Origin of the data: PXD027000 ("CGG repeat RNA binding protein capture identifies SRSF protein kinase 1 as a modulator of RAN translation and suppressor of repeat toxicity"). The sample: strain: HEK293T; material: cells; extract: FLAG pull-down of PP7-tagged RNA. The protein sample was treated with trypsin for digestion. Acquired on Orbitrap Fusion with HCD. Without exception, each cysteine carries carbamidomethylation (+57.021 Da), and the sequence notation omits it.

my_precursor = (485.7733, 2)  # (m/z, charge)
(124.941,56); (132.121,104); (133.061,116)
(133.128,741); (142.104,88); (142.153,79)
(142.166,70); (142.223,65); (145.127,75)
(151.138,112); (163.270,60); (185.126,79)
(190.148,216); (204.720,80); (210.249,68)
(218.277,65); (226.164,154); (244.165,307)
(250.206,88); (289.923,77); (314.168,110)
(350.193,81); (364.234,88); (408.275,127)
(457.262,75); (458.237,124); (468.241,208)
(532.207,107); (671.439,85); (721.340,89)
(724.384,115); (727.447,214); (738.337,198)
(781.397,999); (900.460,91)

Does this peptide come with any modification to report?
Yes, the peptide has a SILAC label on K2 and a SILAC label on K11.

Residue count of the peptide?
Residues: 11.

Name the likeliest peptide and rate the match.
GK(+4)GGSGDSAVK(+4)
How sure: 0.99

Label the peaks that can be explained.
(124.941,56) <unassigned>; (132.121,104) <unassigned>; (133.061,116) <unassigned>
(133.128,741) <y1-H2O>; (142.104,88) <unassigned>; (142.153,79) <unassigned>
(142.166,70) <unassigned>; (142.223,65) <unassigned>; (145.127,75) <unassigned>
(151.138,112) <y1>; (163.270,60) <unassigned>; (185.126,79) <unassigned>
(190.148,216) <b2>; (204.720,80) <unassigned>; (210.249,68) <unassigned>
(218.277,65) <unassigned>; (226.164,154) <unassigned>; (244.165,307) <unassigned>
(250.206,88) <y2>; (289.923,77) <unassigned>; (314.168,110) <unassigned>
(350.193,81) <unassigned>; (364.234,88) <unassigned>; (408.275,127) <y4>
(457.262,75) <y10++>; (458.237,124) <unassigned>; (468.241,208) <unassigned>
(532.207,107) <unassigned>; (671.439,85) <unassigned>; (721.340,89) <b9>
(724.384,115) <unassigned>; (727.447,214) <unassigned>; (738.337,198) <unassigned>
(781.397,999) <y9>; (900.460,91) <unassigned>